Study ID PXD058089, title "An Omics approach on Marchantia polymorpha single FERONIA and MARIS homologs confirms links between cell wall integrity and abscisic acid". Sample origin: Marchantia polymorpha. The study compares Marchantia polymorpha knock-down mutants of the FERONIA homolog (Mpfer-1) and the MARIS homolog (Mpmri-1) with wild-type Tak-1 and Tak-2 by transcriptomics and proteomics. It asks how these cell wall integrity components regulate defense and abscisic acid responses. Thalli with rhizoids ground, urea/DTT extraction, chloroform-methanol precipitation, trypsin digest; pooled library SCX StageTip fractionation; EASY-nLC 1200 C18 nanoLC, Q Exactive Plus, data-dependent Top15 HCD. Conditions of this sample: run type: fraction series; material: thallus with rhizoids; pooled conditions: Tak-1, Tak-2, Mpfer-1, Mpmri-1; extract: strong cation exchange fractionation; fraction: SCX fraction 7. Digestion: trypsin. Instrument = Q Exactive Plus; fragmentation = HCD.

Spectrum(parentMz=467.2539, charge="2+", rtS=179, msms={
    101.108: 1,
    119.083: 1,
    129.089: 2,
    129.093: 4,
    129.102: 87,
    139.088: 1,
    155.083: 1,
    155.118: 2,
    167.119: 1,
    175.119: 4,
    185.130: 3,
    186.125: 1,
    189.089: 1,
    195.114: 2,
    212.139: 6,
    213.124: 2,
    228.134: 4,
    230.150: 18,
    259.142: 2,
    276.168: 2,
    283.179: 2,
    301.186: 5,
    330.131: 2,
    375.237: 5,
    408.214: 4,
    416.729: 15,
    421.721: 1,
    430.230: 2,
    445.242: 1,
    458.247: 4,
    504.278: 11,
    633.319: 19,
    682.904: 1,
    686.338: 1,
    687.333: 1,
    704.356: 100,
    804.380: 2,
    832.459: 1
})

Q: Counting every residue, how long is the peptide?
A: Its length is 8 residues.

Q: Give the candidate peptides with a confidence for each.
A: TKAEEVTR (firm, 99%)

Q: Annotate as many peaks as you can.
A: imm. K at 101.108, y1+ at 175.119, b2-H2O+ at 212.139, b2-NH3+ at 213.124, b2+ at 230.150, y2-NH3+ at 259.142, y2+ at 276.168, b3-H2O+ at 283.179, b3+ at 301.186, AEE internal at 330.131, y3+ at 375.237, y7-NH3++ at 408.214, y7++ at 416.729, b4+ at 430.230, parent-H2O++ at 458.247, y4+ at 504.278, y5+ at 633.319, y6-NH3+ at 687.333, y6+ at 704.356, y7+ at 832.459

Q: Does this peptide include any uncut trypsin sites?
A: Yes: after K2 (1 in all).

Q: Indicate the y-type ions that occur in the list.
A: y1, y2, y3, y4, y5, y6 and y7.

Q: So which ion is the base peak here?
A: The peak at m/z 704.356 comes from y6+, that is, the last 6 residues (AEEVTR), charge 1+.